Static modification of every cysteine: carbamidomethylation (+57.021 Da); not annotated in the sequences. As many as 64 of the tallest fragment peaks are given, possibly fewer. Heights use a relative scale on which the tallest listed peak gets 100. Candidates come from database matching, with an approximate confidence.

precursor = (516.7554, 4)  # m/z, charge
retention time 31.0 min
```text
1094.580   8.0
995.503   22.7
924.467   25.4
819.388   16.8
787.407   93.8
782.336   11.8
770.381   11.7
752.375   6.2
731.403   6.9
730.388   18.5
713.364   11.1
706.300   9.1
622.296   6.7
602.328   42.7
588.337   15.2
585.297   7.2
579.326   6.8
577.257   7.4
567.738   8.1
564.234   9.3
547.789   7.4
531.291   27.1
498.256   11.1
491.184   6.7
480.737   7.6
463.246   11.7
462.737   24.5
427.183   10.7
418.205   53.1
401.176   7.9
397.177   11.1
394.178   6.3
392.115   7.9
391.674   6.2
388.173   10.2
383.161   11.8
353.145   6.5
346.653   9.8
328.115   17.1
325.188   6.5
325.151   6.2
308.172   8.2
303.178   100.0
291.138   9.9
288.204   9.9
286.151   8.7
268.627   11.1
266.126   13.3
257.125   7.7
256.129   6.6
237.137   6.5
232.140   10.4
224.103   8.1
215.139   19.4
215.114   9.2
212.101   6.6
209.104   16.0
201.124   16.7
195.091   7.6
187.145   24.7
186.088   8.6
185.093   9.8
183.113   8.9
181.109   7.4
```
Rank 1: M(ox)EDVHQTLVAHGQALDAGR
Confidence in the match: 0.99
Modifications: oxidation on M1 | Calculated mass: 2062.9854 Da | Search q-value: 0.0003 | Organism: Homo sapiens | Measured neutral mass: 2062.992 Da | Order taken from the database: M1-D3, H5-L8, G18-R19
Matched peaks:
ion	m/z
int AH-CO	181.11
int GQ	186.09
int TL-CO	187.15
int AH	209.10
y2-NH3	215.11
int TL	215.14
y2	232.14
int VH	237.14
int GQA	257.13
int HQ	266.13
y3-NH3	286.15
y3	303.18
int VAH	308.17
b3-CH4SO	328.12
b3	392.12
y4-NH3	401.18
y4	418.21
b4-CH4SO	427.18
y9 2+	462.74
b4	491.18
y10 2+	498.26
y5	531.29
y11 2+	547.79
y6-NH3	585.30
y6	602.33
y7-NH3	713.36
y7	730.39
y8-NH3	770.38
y8	787.41
y9	924.47
y10	995.50
y11	1094.58

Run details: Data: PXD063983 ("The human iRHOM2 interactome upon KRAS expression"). Taxonomy: Homo sapiens. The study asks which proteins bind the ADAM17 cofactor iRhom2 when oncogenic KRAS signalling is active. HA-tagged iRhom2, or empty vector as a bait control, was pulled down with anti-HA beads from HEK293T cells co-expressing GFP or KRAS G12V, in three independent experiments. Experimental condition: material: cells (anti-HA immunoprecipitate); genotype: empty vector; treatment: KRAS G12V expression; medium: DMEM high glucose with 10% FBS; extract: anti-HA pull-down, on-bead tryptic digest. Proteins were digested with trypsin. MS instrument: Q Exactive | fragmentation: HCD.